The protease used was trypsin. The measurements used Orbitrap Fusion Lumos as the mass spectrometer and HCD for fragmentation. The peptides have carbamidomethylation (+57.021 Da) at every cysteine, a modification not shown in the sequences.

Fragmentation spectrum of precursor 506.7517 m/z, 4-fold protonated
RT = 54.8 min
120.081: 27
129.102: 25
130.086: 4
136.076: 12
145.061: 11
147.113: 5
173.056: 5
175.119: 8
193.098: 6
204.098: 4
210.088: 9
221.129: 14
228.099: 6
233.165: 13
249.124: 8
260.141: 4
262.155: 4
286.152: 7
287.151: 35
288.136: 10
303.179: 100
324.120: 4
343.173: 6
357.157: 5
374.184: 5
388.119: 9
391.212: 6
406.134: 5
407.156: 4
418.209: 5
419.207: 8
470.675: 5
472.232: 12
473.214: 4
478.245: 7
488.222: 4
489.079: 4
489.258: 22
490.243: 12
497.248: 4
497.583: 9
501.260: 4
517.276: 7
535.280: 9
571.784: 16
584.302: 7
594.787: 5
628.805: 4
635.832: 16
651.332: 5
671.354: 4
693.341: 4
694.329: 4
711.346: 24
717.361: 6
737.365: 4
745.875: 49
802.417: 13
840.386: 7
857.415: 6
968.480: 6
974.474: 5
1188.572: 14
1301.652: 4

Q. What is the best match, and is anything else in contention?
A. DGTFIGYKERPQDVDQR
ID confidence: high

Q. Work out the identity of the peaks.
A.
- 303.179: y2
- 745.875: y12²⁺
- 120.081: F immonium
- 571.784: y9²⁺
- 635.832: y10²⁺
- 221.129: TF-CO internal
- 802.417: y13²⁺
- 136.076: Y immonium
- 145.061: a2
- 535.280: y13³⁺
- 497.583: y12³⁺
- 175.119: y1
- 249.124: TF internal
- 517.276: y4
- 286.152: y2-NH3
- 584.302: b10²⁺
- 840.386: y7-NH3
- 717.361: y11²⁺
- 857.415: y7
- 173.056: b2
- 418.209: y3
- 497.248: RPQD internal
- 737.365: y12-NH3²⁺

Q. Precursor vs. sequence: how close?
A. The expected m/z is 506.7513, making the error +0.9 ppm.